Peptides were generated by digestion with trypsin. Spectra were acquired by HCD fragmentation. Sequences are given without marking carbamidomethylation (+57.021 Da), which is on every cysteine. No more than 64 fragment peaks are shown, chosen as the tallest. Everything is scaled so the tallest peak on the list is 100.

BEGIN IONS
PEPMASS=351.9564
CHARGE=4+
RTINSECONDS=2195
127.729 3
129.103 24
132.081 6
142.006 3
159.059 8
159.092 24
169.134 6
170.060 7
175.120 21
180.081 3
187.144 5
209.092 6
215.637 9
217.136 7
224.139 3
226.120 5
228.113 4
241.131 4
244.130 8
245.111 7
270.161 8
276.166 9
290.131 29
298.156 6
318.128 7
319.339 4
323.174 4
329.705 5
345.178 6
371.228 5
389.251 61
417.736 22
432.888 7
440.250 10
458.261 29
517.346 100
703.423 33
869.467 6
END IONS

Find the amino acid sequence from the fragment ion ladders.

Neutral mass 1403.796 Da (precursor m/z 351.9564, 4+).

y series, C-terminal residue first, counted from water plus a proton (19.018):
y1 175.120: +156.102 = R
y2 276.166: +101.046 = T
y3 389.251: +113.085 = L/I
y4 517.346: +128.095 = K
y5 703.423: +186.077 = W
Difference between MH+ and the last y ion: 701.38 = unidentified residues

Start at 1.007 (a proton) and follow the b series from the N-terminus:
b2 244.130: +243.123 = maybe D + K, or R + S; order not shown
b3 345.178: +101.048 = T
b4 458.261: +113.083 = L/I

Between the cleavages of b 458.261 and y 703.423, by the precursor mass: 244.13 = maybe F + P, or L/I + M; order not shown

So far the sequence reads <gap 243.123>TL<gap 244.13>WKLTR, with masses in place of the unread parts. L is written for L/I.

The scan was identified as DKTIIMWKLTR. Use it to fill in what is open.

243.123 = DK (calculated 243.122)
244.13 = IM (calculated 244.125)
Its calculated mass is 1403.796 Da, and the precursor gives 1403.796.

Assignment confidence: very high
Assigned peaks:
- 159.092: imm W
- 175.120: y1
- 226.120: b2-H2O
- 244.130: b2
- 276.166: y2
- 290.131: int MW-CO
- 318.128: int MW
- 345.178: b3
- 389.251: y3
- 417.736: y6++
- 440.250: b4-H2O
- 458.261: b4
- 517.346: y4
- 703.423: y5